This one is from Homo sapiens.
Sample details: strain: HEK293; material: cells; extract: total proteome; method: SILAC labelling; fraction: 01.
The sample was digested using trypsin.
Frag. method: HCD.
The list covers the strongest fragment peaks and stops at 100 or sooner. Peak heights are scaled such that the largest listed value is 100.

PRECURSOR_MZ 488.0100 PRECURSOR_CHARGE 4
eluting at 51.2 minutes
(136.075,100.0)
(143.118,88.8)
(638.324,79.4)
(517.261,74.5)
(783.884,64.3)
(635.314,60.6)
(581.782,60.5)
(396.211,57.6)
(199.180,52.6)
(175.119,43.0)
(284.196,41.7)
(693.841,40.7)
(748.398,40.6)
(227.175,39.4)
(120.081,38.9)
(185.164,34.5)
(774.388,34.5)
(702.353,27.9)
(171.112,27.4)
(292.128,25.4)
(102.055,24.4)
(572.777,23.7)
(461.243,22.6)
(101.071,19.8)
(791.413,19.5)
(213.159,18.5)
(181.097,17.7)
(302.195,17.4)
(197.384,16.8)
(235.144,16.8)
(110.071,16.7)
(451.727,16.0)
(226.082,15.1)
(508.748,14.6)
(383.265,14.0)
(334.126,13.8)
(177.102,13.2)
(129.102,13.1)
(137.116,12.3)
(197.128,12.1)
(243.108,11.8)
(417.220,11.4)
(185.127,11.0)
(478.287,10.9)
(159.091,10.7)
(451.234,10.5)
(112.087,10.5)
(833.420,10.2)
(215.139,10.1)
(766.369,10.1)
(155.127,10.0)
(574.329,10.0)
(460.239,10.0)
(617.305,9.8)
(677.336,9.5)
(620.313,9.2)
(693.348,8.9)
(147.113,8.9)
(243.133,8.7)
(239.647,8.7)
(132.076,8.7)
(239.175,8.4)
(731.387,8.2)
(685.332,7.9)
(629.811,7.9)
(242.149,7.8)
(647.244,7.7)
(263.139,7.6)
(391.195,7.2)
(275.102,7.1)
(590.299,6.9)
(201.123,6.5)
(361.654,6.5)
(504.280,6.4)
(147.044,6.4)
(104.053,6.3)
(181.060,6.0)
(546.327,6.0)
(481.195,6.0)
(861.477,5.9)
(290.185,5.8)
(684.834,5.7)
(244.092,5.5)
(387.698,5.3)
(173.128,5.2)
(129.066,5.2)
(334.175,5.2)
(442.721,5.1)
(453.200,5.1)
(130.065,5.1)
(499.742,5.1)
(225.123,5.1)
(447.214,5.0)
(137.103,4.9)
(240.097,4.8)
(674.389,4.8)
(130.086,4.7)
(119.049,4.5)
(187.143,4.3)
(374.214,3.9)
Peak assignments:
175.119  y1
478.287  y3
239.647  y3++
791.413  y6
396.211  y6++
460.239  y7++
517.261  y8++
581.782  y9++
638.324  y10++
702.353  y11++
783.884  y12++
833.420  y13++
171.112  b2
284.196  b3
383.265  b4
546.327  b5
674.389  b6
590.299  y4-NH3
677.336  y5-NH3
774.388  y6-NH3
387.698  y6-NH3++
451.234  y7-H2O++
451.727  y7-NH3++
508.748  y8-NH3++
572.777  y9-H2O++
629.811  y10-NH3++
693.348  y11-H2O++
693.841  y11-NH3++
143.118  a2
185.164  int IV-CO
199.180  int LI-CO
213.159  int IV
215.139  int LE-CO
225.123  int LE-H2O
226.082  int EN-H2O
227.175  int LI
235.144  int VY-CO
242.149  int QL
243.108  int NQ
243.133  int LE
244.092  int EN
263.139  int VY
292.128  int YQ
391.195  int VYQ
504.280  int IVYQ
617.305  int PSEFR
101.071  imm. Q
102.055  imm. E
112.087  imm. R-NH3
120.081  imm. F
136.075  imm. Y
Possible peptides:
1. GLIVYQLENQPSEFRR (prob. 99%)
PTMs: none
Formula: C87H137N25O26
Intensity explained: 72%
From protein: mRNA export factor RAE1 (RAE1, P78406)
Protein positions: 191-206
Organism: Homo sapiens
Measured neutral mass: 1948.011 Da